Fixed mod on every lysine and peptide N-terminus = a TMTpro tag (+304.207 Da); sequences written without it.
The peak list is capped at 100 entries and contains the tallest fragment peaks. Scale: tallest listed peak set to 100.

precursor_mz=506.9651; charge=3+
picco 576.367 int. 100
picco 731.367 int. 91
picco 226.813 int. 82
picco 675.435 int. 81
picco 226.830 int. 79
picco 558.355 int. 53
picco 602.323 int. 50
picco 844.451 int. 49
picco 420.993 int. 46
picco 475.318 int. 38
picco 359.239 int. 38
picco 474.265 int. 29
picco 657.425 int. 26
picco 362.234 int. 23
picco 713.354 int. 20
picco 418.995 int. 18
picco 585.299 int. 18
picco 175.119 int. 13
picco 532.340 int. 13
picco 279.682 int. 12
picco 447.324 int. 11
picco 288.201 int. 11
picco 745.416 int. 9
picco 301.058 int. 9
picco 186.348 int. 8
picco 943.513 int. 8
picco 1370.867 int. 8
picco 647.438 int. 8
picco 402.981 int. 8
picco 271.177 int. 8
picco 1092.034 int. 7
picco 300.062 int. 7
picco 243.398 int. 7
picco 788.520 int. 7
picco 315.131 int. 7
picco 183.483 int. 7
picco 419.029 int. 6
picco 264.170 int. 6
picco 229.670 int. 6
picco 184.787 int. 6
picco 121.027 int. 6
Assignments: 175.119 y1 | 288.201 y2 | 359.239 y3 | 474.265 y4 | 602.323 y5 | 731.367 y6 | 844.451 y7 | 943.513 y8 | 362.234 b1 | 475.318 b2 | 576.367 b3 | 675.435 b4 | 788.520 b5 | 271.177 y2-NH3 | 585.299 y5-NH3 | 713.354 y6-H2O | 558.355 b3-H2O | 657.425 b4-H2O | 447.324 a2 | 647.438 a4 | 315.131 int. QDA
Interpretation: GLTVIEQDALR, 0.99
Chemical formula: C60[13C]7H116N16[15N]2O21 | Bonds covered: 10 of 10 | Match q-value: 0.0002 | Source protein: Ribosomal RNA small subunit methyltransferase A (rsmA, Q6MQ47) | Location: 87-97 | Observed mass: 1517.873 Da

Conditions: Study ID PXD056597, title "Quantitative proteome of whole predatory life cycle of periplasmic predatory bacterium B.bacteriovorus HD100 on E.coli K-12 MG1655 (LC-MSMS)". Taxonomy: Bdellovibrio bacteriovorus HD100. The sample: strain: HD100 and K-12 MG1655; material: cell pellet; genotype: wild type; medium: Ca/HEPES buffer. enzyme=trypsin. The instrument used was Orbitrap Fusion Lumos.